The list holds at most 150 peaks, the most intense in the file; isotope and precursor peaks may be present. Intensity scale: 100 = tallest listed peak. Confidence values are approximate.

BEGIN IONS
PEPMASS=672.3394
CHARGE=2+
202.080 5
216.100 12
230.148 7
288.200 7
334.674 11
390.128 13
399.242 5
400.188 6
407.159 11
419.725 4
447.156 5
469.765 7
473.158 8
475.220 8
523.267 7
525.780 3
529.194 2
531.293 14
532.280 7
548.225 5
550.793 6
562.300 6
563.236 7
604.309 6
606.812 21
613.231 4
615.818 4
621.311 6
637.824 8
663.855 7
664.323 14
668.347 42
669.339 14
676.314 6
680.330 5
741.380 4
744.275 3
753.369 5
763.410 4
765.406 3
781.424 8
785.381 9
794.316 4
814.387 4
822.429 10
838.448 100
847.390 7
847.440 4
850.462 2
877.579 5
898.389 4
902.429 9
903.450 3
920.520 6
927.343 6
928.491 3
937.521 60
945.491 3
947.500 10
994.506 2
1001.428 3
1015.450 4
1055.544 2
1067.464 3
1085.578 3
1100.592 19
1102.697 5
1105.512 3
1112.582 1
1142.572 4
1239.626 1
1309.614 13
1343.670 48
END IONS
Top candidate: NEYVGLHNELR (prob. 99%)
Modifications: none
Molecular formula: C58H90N18O19
Calculated mass: 1342.6630 Da
Error: +1.0 ppm
Intensity explained: 57%
Backbone bonds with an ion: 7 of 10
From protein: GLIPR1-like protein 2 (Glipr1l2, Q9CQ35)
Location: 52-62
Termini: one end was not made by the enzyme
Fragment matches: y2 (288.20), y4 (531.29), y5 (668.35), y5^2 (334.67), y6 (781.42), y7 (838.45), y7^2 (419.73), y8 (937.52), y9 (1100.59), y9^2 (550.79), b3 (407.16), b5 (563.24), b6 (676.31), y3-18 (399.24), y6-18 (763.41), y10-17^2 (606.81), b3-17 (390.13), a2 (216.10), precursor (1343.67)

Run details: The biological material was derived from Mus musculus. Enzyme: trypsin. Instrument | timsTOF Pro. Where isotope peaks gave a fragment's charge, it was converted to its singly charged m/z.